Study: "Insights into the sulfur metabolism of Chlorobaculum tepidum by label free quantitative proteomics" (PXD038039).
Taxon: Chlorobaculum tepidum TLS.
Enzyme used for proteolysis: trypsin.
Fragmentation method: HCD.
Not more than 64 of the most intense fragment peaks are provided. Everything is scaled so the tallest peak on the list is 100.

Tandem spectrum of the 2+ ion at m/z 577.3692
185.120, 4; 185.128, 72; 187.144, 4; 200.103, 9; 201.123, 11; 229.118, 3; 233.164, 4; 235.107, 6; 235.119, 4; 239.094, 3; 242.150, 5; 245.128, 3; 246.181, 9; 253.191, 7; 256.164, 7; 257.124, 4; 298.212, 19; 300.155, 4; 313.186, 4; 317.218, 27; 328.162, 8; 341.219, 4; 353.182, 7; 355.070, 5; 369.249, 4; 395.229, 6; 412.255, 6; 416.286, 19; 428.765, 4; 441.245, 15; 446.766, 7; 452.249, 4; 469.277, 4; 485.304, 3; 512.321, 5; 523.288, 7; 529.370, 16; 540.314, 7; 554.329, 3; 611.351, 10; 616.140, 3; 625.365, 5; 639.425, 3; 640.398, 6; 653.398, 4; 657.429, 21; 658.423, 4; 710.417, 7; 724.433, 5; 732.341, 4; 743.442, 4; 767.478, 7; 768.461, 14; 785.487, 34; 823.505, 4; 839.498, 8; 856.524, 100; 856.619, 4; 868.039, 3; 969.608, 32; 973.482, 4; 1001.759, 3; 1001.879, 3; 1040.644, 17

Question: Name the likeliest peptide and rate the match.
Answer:
1. LAIAQQLVAVK, very strong, 99%

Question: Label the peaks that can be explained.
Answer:
- 185.128: b2+
- 200.103: internal AQ
- 242.150: internal QL
- 246.181: y2+
- 256.164: internal AIA
- 257.124: internal QQ
- 298.212: b3+
- 313.186: internal IAQ
- 317.218: y3+
- 328.162: internal AQQ
- 341.219: internal QLV
- 369.249: b4+
- 412.255: internal QLVA
- 416.286: y4+
- 428.765: y8++
- 441.245: internal IAQQ
- 469.277: internal QQLV
- 485.304: y9++
- 529.370: y5+
- 625.365: b6+
- 640.398: y6-NH3+
- 657.429: y6+
- 768.461: y7-NH3+
- 785.487: y7+
- 839.498: y8-NH3+
- 856.524: y8+
- 969.608: y9+
- 1040.644: y10+